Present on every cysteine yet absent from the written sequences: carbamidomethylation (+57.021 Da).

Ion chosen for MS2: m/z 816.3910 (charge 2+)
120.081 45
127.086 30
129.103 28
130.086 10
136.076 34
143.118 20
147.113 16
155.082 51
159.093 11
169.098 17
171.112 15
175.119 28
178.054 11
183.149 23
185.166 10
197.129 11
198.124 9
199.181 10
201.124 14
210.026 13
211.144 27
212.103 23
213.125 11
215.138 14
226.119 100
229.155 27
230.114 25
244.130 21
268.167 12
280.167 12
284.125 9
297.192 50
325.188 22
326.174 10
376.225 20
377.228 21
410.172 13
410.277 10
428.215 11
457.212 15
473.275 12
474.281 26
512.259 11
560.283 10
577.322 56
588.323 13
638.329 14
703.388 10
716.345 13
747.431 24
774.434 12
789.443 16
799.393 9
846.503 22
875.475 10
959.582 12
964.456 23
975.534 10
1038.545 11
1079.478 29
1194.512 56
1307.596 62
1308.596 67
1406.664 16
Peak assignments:
175.119	y1+ +R
716.345	y6+
964.456	y8+ +FT
1079.478	y9+ +D
1194.512	y10+ +D
1307.596	y11+ +L
1406.664	y12+ +V
155.082	b2+ +GP
226.119	b3+ +A
325.188	b4+ +V
127.086	a2+
198.124	a3+
297.192	a4+
268.167	int(PAV)
120.081	immonium F
136.076	immonium Y
1308.596	y11+ M+1
Best hit: GPAVLDDFTASYGYR
Estimated probability: 99%
Formula: C74H106N18O24 | Share of listed intensity explained: 46% | Bonds covered: 8 of 14 | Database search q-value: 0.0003 | Observed mass: 1630.767 Da

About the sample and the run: The sample analysed here came from Sporothrix sp. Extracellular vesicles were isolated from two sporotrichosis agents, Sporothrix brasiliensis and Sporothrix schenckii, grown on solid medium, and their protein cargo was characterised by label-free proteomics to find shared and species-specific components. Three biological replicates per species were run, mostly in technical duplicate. The sample was digested using trypsin. Instrument: Orbitrap Exploris 480 (fragmentation by HCD).